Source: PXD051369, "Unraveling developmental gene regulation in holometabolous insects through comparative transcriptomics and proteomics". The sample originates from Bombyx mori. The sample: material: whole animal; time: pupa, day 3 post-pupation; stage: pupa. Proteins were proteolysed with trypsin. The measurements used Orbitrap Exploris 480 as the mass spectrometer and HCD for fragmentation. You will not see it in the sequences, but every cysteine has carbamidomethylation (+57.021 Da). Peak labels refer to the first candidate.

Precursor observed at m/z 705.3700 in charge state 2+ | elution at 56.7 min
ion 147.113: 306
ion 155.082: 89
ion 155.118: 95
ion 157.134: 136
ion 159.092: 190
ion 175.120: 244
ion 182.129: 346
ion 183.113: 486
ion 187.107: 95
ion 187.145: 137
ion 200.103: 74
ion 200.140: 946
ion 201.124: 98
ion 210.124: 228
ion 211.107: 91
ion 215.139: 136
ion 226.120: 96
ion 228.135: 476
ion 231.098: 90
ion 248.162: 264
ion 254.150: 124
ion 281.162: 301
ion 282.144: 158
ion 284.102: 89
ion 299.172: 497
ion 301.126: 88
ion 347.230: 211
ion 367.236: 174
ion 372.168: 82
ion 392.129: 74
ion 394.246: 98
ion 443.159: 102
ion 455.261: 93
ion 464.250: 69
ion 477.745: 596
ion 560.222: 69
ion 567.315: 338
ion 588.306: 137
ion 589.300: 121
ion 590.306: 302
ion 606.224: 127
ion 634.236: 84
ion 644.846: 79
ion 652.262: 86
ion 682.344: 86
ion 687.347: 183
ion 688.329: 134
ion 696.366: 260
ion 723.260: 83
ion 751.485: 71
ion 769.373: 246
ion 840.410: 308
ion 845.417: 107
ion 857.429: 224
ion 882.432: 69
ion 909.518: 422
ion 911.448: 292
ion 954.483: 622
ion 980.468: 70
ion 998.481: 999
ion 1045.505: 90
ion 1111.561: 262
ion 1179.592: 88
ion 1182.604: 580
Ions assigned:
- 998.481: y_10
- 200.140: a_2
- 1182.604: y_12
- 299.172: b_3
- 183.113: int IS-H2O
- 228.135: b_2
- 567.315: y_5
- 840.410: y_8
- 147.113: y_1
- 281.162: b_3-H2O
- 911.448: y_9
- 248.162: y_2
- 1111.561: y_11
- 696.366: precursor-H2O^2+
- 769.373: y_7
- 210.124: b_2-H2O
- 347.230: y_3
- 282.144: b_3-NH3
- 394.246: b_4-H2O
- 201.124: int IS
- 211.107: b_2-NH3
- 1045.505: b_11-H2O
- 682.344: y_6
- 980.468: y_10-H2O
- 882.432: b_10-H2O
Sequence: QVAISAASDGYVTK 99%
Modified residues: none | Calculated mass: 1408.7198 Da | Precursor mass error: +4.0 ppm | Explained intensity: 56% | Cleavages seen: 11 of 13 | Stretches of unproven order: Q1-V2, G10-Y11